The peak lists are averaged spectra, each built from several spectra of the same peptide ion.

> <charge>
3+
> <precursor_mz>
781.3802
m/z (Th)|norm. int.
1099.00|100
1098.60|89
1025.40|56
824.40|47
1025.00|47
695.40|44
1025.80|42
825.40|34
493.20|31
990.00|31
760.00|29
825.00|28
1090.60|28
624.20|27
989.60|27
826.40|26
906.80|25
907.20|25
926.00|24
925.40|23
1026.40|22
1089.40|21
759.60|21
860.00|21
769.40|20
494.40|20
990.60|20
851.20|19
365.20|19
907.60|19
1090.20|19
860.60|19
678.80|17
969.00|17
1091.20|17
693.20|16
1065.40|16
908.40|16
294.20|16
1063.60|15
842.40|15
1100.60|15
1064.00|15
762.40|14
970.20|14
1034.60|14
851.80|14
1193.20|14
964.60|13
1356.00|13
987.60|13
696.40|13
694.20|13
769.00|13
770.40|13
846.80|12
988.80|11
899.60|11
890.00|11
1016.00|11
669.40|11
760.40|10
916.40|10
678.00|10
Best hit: TDSLLYLKEEYYEAMQAFK
Posterior probability: 99%
Mods: none
Matched intensity: 40%
Peak annotations: 294.20 -> y2+; 365.20 -> y3+; 493.20 -> y4+; 624.20 -> y5+; 669.40 -> b11-H2O++; 678.80 -> b11++; 693.20 -> b6+; 695.40 -> y6+; 696.40 -> y6+ iso1; 760.00 -> b12++ or y12-H2O++; 769.00 -> y12++; 824.40 -> y7+; 860.00 -> b14++; 906.80 -> y14++; 916.40 -> b8-H2O+ or b15-H2O++; 925.40 -> b15++; 987.60 -> y8+; 989.60 -> b16++; 1016.00 -> b17-H2O++; 1025.40 -> b17++; 1064.00 -> y17++; 1099.00 -> b18++

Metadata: Taxonomy: Danio rerio. MS2 fragmentation method: CID. Fragment m/z values are accurate only to about 0.5.